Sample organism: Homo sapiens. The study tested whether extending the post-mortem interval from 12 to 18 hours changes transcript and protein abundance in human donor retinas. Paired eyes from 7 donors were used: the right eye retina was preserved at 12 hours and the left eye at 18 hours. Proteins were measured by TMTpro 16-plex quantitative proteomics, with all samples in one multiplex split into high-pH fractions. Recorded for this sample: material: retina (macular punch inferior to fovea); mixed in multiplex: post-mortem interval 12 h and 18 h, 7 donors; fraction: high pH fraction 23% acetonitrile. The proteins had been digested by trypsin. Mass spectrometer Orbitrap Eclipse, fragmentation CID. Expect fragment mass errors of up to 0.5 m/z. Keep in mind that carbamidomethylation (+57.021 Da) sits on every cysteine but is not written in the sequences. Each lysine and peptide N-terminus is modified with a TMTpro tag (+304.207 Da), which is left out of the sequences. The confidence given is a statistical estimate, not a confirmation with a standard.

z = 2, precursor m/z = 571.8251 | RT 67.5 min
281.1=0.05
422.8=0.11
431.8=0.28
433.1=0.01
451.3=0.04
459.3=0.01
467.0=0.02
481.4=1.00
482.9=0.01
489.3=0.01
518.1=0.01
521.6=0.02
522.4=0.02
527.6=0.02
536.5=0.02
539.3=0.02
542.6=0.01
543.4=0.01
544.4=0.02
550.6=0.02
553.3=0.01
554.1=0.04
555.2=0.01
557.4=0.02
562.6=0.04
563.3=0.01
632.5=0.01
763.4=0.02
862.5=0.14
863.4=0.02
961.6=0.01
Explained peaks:
281.1	y2
481.4	y4
562.6	prec-H2O++
862.5	b5
863.4	b5 isotope
Sequence: PPYTVVY
Estimated confidence: 90%
Also possible: none found
Mods: only the fixed ones
Formula: C50[13C]7H84N8[15N]2O14
Precursor error: +1.1 ppm
Bonds covered: 2 of 6
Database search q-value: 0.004
Protein match: Glutathione S-transferase P (GSTP1, P09211)
Residues: 2-8
Organism: Homo sapiens
Neutral mass: 1141.636 Da
Specificity: one end was not made by the enzyme